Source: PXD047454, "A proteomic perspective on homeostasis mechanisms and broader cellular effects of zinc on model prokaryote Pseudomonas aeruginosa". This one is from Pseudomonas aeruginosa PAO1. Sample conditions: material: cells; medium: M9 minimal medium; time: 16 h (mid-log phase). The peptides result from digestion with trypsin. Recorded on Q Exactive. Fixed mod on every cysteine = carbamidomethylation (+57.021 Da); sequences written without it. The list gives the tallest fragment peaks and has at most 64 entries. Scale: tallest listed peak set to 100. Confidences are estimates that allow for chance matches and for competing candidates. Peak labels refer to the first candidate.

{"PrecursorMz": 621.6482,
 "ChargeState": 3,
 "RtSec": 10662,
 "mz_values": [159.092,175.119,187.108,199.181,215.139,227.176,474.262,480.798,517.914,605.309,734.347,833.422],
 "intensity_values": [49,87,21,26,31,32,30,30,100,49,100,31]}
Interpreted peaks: imm W (159.092), y1 (175.119), a2 (199.181), b2 (227.176), y5 (605.309), y6 (734.347), y7 (833.422)
Candidate peptides: {"LIATAWESSAVEAMVER": "90%"}
Modified residues: none; Formula: C81H131N21O27S; Calculated mass: 1861.9244 Da; Precursor mass error: -0.9 ppm; Explained intensity: 64%; Bonds covered: 5 of 16; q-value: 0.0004; Precursor neutral mass: 1861.923 Da; Stretches of unproven order: A3-A10, A13-E16